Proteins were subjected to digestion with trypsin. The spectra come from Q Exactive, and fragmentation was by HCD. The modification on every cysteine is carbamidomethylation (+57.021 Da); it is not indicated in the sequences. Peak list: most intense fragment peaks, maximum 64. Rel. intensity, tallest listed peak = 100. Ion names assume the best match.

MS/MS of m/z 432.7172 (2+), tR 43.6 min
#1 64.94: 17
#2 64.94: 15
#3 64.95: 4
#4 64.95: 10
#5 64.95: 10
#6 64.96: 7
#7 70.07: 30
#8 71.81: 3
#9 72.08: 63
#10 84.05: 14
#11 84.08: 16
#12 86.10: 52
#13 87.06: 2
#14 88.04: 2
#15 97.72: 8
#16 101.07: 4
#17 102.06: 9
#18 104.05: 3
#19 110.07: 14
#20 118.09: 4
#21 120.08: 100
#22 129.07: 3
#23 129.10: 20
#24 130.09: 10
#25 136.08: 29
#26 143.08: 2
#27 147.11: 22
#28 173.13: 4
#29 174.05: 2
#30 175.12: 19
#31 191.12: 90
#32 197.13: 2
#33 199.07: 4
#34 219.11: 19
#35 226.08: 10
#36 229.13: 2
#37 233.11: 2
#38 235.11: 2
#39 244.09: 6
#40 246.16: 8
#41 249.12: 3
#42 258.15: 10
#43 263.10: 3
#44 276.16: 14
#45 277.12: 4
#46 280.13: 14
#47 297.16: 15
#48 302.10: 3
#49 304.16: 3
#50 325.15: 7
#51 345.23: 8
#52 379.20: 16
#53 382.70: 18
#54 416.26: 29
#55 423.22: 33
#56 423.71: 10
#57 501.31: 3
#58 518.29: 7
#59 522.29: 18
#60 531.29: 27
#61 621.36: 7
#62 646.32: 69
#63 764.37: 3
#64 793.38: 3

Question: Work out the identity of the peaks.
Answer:
ion	m/z
y1 +R	175.12
y2 +A	246.16
y3 +V	345.23
y4 +A	416.26
y5 +D	531.29
y6 +D	646.32
y7 +F	793.38
b2 +AF	219.11
y2-NH3	229.13
a2	191.12
prec-H2O²⁺	423.71
int(FD-CO)	235.11
int(FD)	263.10
int(DDA)	302.10
imm V	72.08
imm D	88.04
imm F	120.08

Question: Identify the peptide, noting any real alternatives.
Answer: AFDDAVAR (prob. 99%)

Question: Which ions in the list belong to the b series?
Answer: b2.

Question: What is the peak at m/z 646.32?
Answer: The peak at m/z 646.32 comes from y6, that is, the last 6 residues (DDAVAR), charge 1+.

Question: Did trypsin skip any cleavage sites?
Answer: No, none.

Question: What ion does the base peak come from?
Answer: m/z 120.08 is assigned as imm F, that is, the immonium ion of phenylalanine.